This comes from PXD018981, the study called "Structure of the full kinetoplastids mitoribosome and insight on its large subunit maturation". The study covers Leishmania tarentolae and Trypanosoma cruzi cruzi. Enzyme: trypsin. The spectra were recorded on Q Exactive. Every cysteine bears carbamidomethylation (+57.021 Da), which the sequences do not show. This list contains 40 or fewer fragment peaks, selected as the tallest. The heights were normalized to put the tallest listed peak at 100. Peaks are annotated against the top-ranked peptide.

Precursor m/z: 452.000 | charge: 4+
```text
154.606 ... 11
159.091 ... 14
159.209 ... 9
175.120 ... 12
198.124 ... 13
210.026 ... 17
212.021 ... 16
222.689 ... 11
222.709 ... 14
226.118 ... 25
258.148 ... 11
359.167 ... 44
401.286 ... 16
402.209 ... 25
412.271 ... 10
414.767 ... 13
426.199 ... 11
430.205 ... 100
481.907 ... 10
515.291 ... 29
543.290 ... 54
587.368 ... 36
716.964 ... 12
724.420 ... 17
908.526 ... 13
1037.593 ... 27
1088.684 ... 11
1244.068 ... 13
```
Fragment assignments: 175.120 = y1 +R, 401.286 = y3 +LL, 587.368 = y4 +W, 724.420 = y5 +H, 1037.593 = y8 +EAL, 359.167 = b3 +SRD, 430.205 = b4 +A, 543.290 = b5 +I, 402.209 = a4, 515.291 = a5, 198.124 = internal PQ-CO, 226.118 = internal PQ, 426.199 = internal PQEA, 159.091 = imm(W)
Best hit: SRDAIPQEALHWLLR
How sure: near certain, 99%
Modifications: none
Formula: C81H129N25O22
Matched intensity: 71%
Cleavages seen: 8 of 14
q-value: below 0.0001
Source protein: Uncharacterized protein (LtaPh_2409100, A0A640KI98)
Position in protein: 150-164
Protein's organism: Leishmania tarentolae
Residues the ladder does not order: S1-D3, P6-Q7, E8-L10